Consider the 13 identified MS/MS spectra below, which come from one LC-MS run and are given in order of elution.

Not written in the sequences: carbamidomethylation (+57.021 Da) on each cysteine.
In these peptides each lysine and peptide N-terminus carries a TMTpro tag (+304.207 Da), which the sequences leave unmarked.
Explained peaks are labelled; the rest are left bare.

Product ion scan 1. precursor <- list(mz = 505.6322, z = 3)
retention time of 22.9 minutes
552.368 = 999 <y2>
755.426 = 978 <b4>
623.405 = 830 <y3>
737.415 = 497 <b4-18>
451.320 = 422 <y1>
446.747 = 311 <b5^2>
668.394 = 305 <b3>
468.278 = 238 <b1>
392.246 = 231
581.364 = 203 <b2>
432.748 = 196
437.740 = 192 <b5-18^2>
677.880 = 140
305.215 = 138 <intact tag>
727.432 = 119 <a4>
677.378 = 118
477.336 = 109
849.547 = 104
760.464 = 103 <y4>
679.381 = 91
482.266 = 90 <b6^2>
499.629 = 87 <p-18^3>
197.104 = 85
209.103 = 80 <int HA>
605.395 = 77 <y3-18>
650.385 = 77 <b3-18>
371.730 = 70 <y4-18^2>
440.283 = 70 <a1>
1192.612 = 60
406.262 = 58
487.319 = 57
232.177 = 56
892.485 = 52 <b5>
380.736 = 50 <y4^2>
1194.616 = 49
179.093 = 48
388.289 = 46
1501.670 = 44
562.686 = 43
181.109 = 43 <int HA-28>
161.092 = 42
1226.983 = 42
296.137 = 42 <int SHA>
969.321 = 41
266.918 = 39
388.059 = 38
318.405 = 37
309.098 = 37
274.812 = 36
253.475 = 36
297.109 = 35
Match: YLSSHATK (prob. 99%)
Chemical formula: C56[13C]14H113N13[15N]4O19
Source protein: Ketosamine-3-kinase (Fn3krp, Q8K274)
Location: 95-102
Measured neutral mass: 1513.875 Da

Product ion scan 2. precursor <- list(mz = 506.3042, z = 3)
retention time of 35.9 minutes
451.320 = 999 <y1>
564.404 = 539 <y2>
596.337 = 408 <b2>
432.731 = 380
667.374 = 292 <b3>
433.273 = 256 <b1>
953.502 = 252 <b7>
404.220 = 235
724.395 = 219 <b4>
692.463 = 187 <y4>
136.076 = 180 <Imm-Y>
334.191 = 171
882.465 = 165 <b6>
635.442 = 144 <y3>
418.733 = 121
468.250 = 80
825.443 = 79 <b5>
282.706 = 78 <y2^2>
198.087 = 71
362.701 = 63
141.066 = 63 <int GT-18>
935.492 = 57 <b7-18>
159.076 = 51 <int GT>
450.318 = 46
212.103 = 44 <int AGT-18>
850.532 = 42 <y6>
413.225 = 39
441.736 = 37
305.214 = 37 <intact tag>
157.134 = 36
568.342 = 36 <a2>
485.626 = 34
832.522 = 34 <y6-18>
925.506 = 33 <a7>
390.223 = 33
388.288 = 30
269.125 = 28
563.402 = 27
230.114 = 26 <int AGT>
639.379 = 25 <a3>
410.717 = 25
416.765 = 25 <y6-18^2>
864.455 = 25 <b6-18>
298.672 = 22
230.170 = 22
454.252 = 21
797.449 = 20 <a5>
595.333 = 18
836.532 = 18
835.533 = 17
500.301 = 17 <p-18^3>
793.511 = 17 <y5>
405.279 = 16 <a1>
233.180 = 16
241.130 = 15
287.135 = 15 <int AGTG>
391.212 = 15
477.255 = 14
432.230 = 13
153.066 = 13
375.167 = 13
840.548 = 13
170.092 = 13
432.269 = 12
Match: QYAGTGALK (prob. 99%)
Chemical formula: C56[13C]14H115N13[15N]4O19
Source protein: Phosphatidylinositol-3-phosphatase SAC1 (Sacm1l, Q9EP69)
Location: 448-456
Measured neutral mass: 1515.891 Da

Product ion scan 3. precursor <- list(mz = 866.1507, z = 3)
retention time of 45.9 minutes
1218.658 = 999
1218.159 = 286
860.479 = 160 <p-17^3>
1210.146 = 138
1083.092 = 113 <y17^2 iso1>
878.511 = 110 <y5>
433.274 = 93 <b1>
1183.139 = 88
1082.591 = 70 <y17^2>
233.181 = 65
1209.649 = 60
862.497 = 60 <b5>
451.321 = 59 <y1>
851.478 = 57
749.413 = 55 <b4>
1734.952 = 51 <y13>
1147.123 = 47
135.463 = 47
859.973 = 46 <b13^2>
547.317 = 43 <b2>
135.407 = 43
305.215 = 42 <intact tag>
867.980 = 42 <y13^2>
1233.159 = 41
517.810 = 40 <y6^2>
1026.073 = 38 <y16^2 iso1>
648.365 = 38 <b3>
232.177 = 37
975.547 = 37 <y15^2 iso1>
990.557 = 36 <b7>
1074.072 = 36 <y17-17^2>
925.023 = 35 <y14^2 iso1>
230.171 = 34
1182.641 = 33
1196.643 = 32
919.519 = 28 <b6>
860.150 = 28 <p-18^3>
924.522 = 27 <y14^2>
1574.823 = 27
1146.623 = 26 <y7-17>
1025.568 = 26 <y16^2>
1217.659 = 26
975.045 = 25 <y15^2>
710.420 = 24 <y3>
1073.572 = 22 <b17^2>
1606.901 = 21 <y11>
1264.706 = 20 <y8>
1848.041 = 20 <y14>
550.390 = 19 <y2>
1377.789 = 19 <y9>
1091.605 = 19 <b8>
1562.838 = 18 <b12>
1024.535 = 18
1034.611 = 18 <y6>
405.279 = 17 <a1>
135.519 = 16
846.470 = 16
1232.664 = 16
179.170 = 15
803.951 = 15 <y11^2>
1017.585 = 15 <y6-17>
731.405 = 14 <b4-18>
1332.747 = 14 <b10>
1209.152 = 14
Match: QNTTLGATQLTERPACVK (prob. 99%)
Chemical formula: C98[13C]14H192N28[15N]4O35S
Source protein: Phosphatidylinositol 4-kinase alpha (Pi4ka, E9Q3L2)
Location: 1119-1136
Measured neutral mass: 2595.430 Da

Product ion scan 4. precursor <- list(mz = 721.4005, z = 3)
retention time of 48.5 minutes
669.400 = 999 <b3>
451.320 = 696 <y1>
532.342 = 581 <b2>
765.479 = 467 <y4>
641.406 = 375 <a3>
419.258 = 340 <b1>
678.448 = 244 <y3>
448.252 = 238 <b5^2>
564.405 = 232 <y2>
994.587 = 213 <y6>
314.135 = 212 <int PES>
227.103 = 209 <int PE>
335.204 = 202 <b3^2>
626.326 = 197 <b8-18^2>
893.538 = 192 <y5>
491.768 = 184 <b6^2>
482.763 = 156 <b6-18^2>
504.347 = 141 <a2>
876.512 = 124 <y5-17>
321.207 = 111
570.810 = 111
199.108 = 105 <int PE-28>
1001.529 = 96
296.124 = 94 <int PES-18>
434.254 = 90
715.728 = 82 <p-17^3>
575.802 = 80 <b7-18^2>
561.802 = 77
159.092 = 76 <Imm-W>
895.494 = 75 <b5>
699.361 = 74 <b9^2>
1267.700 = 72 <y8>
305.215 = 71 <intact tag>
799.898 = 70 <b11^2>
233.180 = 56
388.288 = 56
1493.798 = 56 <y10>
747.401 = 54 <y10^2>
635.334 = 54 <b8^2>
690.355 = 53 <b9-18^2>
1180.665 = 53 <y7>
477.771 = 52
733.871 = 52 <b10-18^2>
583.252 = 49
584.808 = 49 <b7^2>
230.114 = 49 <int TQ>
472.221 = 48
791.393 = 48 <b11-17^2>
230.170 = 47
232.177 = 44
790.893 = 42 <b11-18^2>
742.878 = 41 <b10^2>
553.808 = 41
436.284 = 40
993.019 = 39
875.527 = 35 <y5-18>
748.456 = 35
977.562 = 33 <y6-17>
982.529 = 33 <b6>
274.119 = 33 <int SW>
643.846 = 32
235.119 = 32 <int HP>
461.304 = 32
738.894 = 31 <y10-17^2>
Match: NLHPESWTQSNIK (prob. 99%)
Chemical formula: C84[13C]14H154N22[15N]4O28
Source protein: Probable leucine--tRNA ligase, mitochondrial (Lars2, Q8VDC0)
Location: 142-154
Measured neutral mass: 2161.180 Da

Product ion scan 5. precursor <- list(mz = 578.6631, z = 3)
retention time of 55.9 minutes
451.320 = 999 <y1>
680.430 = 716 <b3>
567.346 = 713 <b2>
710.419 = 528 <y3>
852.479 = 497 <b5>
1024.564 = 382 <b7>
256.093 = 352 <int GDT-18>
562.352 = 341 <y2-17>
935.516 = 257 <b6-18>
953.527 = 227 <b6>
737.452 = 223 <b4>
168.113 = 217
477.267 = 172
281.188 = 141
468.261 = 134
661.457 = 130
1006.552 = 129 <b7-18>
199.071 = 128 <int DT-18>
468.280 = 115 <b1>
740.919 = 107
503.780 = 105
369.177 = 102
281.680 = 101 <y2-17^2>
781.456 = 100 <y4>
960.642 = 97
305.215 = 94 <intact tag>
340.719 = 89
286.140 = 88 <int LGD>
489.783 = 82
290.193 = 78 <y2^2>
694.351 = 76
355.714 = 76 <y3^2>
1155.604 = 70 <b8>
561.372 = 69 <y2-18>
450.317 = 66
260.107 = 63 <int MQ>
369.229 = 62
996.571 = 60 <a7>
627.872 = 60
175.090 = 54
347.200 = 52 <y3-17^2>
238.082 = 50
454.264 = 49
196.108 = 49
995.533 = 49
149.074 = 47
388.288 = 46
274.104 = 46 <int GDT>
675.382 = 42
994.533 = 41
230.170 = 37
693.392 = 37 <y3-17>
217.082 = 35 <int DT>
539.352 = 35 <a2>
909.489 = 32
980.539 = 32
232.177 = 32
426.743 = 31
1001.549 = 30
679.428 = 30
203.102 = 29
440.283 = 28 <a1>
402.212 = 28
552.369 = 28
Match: YVLGDTAMQK (prob. 99%)
Chemical formula: C65[13C]14H130N14[15N]4O22S
Source protein: Ubiquitin-like modifier-activating enzyme 6 (Uba6, Q8C7R4)
Location: 49-58
Measured neutral mass: 1732.967 Da

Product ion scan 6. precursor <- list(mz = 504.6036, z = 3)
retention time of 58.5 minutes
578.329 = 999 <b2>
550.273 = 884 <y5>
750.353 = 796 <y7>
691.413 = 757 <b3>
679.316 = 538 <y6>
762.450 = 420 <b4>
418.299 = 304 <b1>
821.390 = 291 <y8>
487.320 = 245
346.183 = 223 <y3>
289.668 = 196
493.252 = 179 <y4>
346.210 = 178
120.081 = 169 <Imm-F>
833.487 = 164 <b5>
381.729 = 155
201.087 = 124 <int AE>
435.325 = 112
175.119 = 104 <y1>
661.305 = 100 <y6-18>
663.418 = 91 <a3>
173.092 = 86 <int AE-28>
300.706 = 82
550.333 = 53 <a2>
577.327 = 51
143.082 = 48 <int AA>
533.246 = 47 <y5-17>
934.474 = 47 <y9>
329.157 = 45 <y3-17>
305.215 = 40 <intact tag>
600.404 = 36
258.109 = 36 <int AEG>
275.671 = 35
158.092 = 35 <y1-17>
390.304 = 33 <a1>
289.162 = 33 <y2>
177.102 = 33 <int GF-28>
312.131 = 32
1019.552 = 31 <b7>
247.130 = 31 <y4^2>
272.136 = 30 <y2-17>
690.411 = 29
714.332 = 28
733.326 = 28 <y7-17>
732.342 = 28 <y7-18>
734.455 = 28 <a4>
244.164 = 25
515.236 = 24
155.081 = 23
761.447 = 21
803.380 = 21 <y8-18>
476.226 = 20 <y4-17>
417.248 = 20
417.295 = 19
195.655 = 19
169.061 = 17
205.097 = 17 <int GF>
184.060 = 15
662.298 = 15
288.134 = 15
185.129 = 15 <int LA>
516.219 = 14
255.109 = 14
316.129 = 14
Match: LCLAAEGFGNR (prob. 99%)
Chemical formula: C59[13C]7H107N17[15N]2O19S
Measured neutral mass: 1510.789 Da

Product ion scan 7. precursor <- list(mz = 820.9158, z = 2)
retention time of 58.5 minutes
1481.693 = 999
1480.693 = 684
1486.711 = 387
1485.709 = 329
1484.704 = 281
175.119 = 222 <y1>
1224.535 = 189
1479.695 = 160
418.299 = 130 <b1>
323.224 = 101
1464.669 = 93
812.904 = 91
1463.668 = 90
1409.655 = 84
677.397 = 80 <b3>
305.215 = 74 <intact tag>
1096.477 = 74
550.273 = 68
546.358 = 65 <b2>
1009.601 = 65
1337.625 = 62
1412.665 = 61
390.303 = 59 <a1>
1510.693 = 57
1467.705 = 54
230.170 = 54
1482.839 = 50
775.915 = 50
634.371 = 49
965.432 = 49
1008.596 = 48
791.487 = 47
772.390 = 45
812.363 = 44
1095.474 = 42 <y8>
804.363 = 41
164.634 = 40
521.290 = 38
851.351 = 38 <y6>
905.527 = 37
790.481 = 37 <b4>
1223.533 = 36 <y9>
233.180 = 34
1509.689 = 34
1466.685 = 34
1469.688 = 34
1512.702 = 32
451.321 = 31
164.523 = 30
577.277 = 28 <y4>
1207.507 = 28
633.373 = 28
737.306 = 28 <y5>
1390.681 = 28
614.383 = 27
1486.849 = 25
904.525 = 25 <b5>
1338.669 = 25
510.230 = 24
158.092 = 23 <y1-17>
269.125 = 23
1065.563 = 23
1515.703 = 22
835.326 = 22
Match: LQMLNCCIER (prob. 90%)
Chemical formula: C61[13C]7H118N18[15N]2O20S3
Source protein: Rab3 GTPase-activating protein catalytic subunit (Rab3gap1, Q80UJ7)
Location: 516-525
Measured neutral mass: 1639.817 Da

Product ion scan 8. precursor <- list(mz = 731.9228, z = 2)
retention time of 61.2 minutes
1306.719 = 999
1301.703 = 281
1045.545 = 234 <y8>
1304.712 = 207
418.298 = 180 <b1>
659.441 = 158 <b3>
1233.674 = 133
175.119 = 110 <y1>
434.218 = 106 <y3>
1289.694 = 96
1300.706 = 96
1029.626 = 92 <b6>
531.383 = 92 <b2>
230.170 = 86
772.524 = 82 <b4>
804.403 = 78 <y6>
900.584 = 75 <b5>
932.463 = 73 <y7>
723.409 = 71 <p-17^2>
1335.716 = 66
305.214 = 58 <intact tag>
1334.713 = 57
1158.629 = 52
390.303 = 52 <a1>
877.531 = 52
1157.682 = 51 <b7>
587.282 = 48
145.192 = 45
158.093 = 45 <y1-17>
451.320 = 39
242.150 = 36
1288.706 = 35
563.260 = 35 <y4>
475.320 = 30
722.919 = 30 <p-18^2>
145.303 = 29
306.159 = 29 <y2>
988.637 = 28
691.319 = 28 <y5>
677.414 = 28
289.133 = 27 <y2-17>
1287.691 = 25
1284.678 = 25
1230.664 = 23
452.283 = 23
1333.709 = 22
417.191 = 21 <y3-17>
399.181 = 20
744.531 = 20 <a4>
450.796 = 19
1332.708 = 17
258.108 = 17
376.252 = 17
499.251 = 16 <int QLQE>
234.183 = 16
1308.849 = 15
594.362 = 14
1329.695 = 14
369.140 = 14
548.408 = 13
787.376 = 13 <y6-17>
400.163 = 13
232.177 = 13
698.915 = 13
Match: LLQLQEQMR (prob. 99%)
Chemical formula: C57[13C]7H112N16[15N]2O18S
Source protein: Desmoplakin (Dsp, E9Q557)
Location: 154-162
Measured neutral mass: 1461.831 Da

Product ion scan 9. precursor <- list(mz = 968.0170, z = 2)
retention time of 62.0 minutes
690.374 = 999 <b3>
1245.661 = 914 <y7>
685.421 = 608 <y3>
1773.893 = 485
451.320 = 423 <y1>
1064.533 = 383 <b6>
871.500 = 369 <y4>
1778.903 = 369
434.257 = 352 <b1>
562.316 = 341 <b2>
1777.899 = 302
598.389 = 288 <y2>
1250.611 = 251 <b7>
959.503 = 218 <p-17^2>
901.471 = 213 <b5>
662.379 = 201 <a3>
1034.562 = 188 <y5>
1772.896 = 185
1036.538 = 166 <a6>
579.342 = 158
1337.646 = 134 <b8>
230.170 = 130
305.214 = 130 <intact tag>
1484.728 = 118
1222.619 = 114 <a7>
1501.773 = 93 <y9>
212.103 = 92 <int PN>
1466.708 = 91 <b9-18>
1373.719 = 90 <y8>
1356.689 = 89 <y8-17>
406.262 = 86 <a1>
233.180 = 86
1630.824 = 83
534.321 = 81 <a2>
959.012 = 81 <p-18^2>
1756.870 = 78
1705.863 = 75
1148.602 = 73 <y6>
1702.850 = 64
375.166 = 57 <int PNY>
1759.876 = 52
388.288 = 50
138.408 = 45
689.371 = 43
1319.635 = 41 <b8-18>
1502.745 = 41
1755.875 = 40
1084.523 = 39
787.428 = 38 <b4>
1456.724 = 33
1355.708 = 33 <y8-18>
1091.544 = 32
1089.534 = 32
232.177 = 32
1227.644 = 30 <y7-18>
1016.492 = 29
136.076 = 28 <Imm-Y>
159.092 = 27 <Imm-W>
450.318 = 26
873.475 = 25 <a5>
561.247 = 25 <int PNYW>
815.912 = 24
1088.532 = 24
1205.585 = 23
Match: EQQPNYWSFK (prob. 99%)
Chemical formula: C78[13C]14H133N17[15N]4O24
Source protein: SRC kinase signaling inhibitor 1 (Srcin1, A0A571BG39)
Location: 107-116
Measured neutral mass: 1934.019 Da

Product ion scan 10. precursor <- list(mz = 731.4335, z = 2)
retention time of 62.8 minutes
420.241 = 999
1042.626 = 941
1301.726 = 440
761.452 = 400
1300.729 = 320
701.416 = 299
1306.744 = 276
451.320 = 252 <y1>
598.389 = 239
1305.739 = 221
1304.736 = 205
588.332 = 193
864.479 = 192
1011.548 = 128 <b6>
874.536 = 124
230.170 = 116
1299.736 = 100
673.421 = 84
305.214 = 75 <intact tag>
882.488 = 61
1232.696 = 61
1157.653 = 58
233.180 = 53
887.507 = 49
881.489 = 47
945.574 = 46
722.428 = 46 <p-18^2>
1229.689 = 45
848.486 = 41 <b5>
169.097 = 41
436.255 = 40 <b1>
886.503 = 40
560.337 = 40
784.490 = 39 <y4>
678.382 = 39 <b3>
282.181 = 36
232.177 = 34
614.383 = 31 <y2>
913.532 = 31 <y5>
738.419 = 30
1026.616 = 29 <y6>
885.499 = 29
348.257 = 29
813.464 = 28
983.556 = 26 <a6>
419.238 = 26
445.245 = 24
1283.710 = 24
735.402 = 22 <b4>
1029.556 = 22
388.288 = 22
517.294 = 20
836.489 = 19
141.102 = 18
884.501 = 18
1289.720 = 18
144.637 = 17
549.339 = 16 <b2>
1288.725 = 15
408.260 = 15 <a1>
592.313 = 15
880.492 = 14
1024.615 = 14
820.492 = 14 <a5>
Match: MIEGLYK (prob. 90%)
Chemical formula: C55[13C]14H114N10[15N]4O17S
Source protein: Calmodulin-regulated spectrin-associated protein 2 (Camsap2, Q8C1B1)
Location: 1409-1415
Measured neutral mass: 1460.852 Da

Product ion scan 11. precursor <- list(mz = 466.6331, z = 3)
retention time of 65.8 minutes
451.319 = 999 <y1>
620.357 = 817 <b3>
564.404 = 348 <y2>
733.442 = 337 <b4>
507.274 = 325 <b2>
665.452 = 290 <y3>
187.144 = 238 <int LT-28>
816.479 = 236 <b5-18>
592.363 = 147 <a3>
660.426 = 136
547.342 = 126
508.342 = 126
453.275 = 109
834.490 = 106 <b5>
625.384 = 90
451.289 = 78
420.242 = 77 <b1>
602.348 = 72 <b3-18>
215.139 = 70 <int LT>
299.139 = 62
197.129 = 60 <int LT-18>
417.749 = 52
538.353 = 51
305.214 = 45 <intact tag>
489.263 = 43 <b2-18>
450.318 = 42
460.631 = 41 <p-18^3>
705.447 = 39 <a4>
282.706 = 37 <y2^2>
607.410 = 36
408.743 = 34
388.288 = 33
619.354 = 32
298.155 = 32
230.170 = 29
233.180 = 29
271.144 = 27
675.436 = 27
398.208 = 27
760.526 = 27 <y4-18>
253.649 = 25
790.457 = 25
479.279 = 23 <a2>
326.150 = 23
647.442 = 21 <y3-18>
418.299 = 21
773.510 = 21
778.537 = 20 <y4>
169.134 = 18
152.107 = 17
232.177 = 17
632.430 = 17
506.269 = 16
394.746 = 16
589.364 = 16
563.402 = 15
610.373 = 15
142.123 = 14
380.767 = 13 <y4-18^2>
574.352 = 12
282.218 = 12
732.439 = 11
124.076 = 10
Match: DSLLTLK (prob. 98%)
Chemical formula: C51[13C]14H114N10[15N]4O18
Source protein: Intersectin-1 (Itsn1, Q9Z0R4)
Location: 562-568
Measured neutral mass: 1396.877 Da

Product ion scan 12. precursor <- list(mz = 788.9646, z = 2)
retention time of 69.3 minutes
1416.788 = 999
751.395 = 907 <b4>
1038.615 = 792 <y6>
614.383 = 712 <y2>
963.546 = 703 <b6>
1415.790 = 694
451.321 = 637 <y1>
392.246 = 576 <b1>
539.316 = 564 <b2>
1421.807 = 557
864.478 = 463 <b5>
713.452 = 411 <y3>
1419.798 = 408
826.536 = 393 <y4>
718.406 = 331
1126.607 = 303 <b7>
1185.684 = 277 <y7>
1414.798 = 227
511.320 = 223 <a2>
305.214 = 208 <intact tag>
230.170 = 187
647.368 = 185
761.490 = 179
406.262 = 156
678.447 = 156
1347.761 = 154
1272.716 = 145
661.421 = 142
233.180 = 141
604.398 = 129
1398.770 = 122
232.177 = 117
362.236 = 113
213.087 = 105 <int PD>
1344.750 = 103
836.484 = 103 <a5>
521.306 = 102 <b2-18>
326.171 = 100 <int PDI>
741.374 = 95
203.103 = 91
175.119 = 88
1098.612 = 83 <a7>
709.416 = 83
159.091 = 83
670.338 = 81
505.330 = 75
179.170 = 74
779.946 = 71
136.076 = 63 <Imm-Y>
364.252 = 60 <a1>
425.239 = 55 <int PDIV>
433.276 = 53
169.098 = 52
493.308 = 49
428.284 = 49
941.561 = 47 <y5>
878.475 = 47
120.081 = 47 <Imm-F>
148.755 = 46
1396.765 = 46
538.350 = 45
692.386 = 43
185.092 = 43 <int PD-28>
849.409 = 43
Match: SFPDIVYK (prob. 99%)
Chemical formula: C63[13C]14H119N11[15N]4O19
Source protein: Dihydropyrimidinase-related protein 5 (Dpysl5, Q9EQF6)
Location: 466-473
Measured neutral mass: 1575.915 Da

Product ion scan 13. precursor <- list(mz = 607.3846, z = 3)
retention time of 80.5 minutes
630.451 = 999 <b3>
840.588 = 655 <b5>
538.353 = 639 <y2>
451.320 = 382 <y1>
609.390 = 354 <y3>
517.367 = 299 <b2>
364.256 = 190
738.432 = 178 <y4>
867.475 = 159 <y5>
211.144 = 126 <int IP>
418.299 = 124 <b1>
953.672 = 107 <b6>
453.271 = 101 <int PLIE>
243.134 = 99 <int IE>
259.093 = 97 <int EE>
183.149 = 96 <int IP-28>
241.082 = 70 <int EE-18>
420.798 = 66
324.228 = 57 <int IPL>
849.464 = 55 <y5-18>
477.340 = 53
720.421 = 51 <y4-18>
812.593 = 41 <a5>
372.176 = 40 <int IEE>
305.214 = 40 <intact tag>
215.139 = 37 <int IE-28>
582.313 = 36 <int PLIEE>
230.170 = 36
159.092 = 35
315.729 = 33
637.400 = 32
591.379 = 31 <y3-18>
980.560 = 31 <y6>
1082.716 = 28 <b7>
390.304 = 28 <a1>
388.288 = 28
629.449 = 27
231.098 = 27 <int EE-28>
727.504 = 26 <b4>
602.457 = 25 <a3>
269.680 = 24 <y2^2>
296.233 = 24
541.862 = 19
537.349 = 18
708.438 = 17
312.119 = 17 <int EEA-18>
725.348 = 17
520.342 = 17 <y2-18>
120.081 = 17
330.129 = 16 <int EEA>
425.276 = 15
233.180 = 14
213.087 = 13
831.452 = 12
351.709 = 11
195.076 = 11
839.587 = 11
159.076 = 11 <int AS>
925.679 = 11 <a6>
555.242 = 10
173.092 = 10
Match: IVIPLIEEASK (prob. 99%)
Chemical formula: C72[13C]14H148N14[15N]4O23
Source protein: Dual specificity calcium/calmodulin-dependent 3',5'-cyclic nucleotide phosphodiesterase 1A (Pde1a, Q61481)
Location: 439-449
Measured neutral mass: 1819.132 Da

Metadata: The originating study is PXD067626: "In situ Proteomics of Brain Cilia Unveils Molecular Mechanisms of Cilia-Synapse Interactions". The sample material stems from Mus musculus. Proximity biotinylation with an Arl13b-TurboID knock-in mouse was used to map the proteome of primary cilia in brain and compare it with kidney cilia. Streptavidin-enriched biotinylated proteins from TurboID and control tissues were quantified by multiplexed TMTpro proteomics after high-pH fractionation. Conditions of this sample: extract: streptavidin-enriched biotinylated proteins; fraction: fraction 8. Peptides were produced with trypsin as the protease. MS2 fragmentation method: HCD.